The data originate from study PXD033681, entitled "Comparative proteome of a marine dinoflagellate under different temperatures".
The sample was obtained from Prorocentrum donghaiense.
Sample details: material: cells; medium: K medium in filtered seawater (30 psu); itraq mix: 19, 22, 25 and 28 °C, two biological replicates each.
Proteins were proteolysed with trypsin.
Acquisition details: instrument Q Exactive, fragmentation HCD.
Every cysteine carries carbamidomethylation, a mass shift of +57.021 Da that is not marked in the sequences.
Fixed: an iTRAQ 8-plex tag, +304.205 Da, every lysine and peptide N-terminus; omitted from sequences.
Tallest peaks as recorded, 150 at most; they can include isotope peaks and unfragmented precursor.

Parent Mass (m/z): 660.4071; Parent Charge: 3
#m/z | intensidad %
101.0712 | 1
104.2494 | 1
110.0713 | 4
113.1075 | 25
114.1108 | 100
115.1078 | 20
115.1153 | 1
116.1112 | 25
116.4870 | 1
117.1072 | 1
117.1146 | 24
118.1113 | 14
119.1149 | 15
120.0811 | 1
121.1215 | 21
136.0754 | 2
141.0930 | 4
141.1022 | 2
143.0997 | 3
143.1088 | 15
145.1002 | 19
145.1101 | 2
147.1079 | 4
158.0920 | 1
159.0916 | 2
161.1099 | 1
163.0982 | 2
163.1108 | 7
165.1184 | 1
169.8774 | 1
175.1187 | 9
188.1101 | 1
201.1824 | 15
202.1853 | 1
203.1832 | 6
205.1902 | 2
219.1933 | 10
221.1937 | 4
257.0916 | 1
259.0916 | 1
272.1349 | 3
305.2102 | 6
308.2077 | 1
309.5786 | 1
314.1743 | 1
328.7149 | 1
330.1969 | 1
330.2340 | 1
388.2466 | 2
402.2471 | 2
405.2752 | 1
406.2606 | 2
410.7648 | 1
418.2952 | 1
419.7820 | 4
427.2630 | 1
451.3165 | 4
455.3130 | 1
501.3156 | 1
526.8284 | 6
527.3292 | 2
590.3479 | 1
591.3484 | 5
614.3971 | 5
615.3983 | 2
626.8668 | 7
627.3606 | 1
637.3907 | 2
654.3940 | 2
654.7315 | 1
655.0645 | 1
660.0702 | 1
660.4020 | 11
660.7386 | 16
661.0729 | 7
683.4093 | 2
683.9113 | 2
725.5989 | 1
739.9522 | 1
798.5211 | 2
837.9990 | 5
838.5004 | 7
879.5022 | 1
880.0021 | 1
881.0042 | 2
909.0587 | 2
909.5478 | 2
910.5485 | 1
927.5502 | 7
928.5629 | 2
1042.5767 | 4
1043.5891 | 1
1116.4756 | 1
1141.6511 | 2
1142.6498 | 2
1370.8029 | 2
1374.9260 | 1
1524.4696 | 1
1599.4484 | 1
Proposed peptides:
#1 TKVDEALLVLNR | confident
PTMs: only the fixed ones; Chemical formula: C74[13C]14H155N23[15N]2O25; Calculated monoisotopic mass: 1978.2036 Da; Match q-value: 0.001; Neutral mass: 1978.199 Da
Fragment assignments: tag reporter (113.1075) | tag reporter (114.1108) | tag reporter (115.1078) | tag reporter (115.1153) | tag reporter (116.1112) | tag reporter (117.1072) | tag reporter (117.1146) | tag reporter (118.1113) | tag reporter (119.1149) | tag reporter (121.1215) | y1-NH3 (158.0920) | y1 (175.1187) | y2-NH3 (272.1349) | tag ion (305.2102) | y3 (402.2471) | b1 (406.2606) | b2++ (419.7820) | y4 (501.3156) | b4++ (526.8284) | b4++ M+1 (527.3292) | b5++ (591.3484) | y5 (614.3971) | y5 M+1 (615.3983) | b6++ (626.8668) | parent-H2O+++ (654.3940) | parent-H2O+++ M+1 (654.7315) | parent-H2O+++ M+2 (655.0645) | parent+++ (660.4020) | parent+++ M+1 (660.7386) | parent+++ M+2 (661.0729) | b7++ (683.4093) | b7++ M+1 (683.9113) | b8++ (739.9522) | y7 (798.5211) | y8-H2O (909.5478) | y8-H2O M+1 (910.5485) | y8 (927.5502) | y9 (1042.5767) | y9 M+1 (1043.5891) | y10 (1141.6511) | y10 M+1 (1142.6498)